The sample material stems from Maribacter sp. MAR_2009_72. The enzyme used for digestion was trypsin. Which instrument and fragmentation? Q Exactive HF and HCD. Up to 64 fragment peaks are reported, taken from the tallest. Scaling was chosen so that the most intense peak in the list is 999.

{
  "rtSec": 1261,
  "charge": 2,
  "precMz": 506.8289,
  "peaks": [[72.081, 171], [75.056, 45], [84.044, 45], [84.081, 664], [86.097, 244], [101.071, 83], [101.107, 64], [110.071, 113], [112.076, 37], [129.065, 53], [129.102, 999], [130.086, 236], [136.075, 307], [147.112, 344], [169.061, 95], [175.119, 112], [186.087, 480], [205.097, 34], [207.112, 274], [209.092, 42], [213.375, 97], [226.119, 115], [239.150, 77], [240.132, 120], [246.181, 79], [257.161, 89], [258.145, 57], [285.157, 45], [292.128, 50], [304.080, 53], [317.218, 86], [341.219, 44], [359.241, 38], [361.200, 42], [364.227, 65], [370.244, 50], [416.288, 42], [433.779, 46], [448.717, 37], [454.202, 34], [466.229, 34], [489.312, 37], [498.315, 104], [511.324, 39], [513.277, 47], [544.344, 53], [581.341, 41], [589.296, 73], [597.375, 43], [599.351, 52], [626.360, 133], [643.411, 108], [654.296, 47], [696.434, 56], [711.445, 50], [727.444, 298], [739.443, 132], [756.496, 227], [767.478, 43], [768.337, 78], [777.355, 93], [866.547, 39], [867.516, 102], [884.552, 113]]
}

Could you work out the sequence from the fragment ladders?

Precursor m/z = 506.8289, charge = 2+, neutral mass = 1011.643 Da.

Reading the y ions from the C-terminus, with water plus a proton (19.018) as the start:
y1 147.112: +128.094 = K
y2 246.181: +99.069 = V
y3 317.218: +71.037 = A
y4 416.288: +99.070 = V
y5 544.344: +128.056 = Q
y6 643.411: +99.067 = V
y7 756.496: +113.085 = L/I
y8 884.552: +128.056 = Q
Delta (MH+ - last y): 128.10 = K

Starting from a proton (1.007), the b series reads from the N-terminus:
b2 257.161: +256.154 = possibly K + Q (order not shown)
b3 370.244: +113.083 = L/I
b5 597.375: +227.131 = possibly A + R, or L/I + N, or Q + V (order not shown)
b6 696.434: +99.059 = V
b7 767.478: +71.044 = A
b8 866.547: +99.069 = V
Gap from the last b ion to MH+ - H2O: 128.09 = K

The spectrum is assigned to KQLVQVAVK, calculated mass 1011.644 Da. Caveat: nothing in these steps tells L from I.

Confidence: secure, 99%
Ion assignments:
147.112 y1
246.181 y2
317.218 y3
416.288 y4
544.344 y5
643.411 y6
756.496 y7
884.552 y8
257.161 b2
370.244 b3
597.375 b5
696.434 b6
767.478 b7
866.547 b8
433.779 b8(2+)
129.102 y1-H2O
130.086 y1-NH3
867.516 y8-NH3
239.150 b2-H2O
240.132 b2-NH3
101.107 a1
498.315 p-NH3(2+)
341.219 int QLV
72.081 imm V
84.044 imm Q-NH3
84.081 imm K-NH3
86.097 imm L/I
101.071 imm Q